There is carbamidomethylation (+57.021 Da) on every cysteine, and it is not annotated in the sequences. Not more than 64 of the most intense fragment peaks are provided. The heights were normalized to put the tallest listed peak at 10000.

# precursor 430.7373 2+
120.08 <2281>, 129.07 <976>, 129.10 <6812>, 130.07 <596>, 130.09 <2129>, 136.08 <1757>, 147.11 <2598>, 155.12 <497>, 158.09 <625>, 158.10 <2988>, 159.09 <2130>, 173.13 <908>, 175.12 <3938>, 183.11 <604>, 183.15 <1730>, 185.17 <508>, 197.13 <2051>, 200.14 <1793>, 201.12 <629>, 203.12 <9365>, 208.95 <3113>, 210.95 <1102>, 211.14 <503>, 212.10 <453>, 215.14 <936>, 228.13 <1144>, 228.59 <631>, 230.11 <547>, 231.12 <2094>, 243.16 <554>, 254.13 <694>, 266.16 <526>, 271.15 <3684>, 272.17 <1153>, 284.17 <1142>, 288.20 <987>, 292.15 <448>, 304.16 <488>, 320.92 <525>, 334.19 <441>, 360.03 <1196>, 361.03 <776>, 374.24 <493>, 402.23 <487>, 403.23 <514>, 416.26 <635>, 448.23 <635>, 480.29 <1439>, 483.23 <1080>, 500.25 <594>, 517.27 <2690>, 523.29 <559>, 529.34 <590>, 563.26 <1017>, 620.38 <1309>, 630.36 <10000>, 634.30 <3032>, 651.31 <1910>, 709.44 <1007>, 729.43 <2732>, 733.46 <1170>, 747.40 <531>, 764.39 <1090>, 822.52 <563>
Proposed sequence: MVLNVER
Confidence: confident, 99%
Monoisotopic mass: 859.4586 Da | Bonds covered: 6 of 6 | Species: Homo sapiens | Measured neutral mass: 859.460 Da
What each peak is: 175.12 (y1) | 304.16 (y2) | 403.23 (y3) | 517.27 (y4) | 630.36 (y5) | 729.43 (y6) | 231.12 (b2) | 158.09 (y1-NH3) | 500.25 (y4-NH3) | 203.12 (a2)

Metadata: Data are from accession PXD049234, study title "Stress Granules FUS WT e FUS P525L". Species: Homo sapiens. Experimental condition: material: stress granule immunoprecipitate; genotype: FUS wild type; treatment: anti-GFP pull-down (GFP-G3BP1); stress: sodium arsenite 0.5 mM. Peptides were generated by digestion with trypsin. These are HCD spectra acquired on Orbitrap Exploris 480.